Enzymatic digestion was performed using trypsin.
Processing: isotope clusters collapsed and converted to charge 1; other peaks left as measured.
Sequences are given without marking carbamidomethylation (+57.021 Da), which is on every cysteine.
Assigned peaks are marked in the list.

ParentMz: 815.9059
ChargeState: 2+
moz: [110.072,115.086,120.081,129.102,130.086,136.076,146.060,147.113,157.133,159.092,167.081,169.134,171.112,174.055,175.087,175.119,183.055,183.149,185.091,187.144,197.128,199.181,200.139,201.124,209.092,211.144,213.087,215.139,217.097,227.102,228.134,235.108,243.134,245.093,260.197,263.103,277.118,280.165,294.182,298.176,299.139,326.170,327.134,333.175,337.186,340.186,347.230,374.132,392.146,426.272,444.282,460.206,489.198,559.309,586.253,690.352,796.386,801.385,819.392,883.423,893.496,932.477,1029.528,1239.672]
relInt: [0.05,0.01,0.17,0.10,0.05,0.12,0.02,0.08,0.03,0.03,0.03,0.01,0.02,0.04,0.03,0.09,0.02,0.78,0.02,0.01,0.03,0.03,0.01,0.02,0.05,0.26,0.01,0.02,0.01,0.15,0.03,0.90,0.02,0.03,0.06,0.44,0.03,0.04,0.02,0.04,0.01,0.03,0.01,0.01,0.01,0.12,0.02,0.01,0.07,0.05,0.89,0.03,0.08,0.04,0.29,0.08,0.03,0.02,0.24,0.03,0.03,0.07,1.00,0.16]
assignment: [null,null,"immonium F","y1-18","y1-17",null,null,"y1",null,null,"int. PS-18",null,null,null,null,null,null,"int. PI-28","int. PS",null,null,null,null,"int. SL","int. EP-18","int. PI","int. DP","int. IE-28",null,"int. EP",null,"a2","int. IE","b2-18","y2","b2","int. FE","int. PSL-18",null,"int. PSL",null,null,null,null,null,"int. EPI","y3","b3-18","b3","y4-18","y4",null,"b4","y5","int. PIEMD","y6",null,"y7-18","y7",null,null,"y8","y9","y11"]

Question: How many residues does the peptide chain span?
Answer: Length: 14 residues.

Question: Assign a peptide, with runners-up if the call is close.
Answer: DFEPIPIEMDPSLK (99%)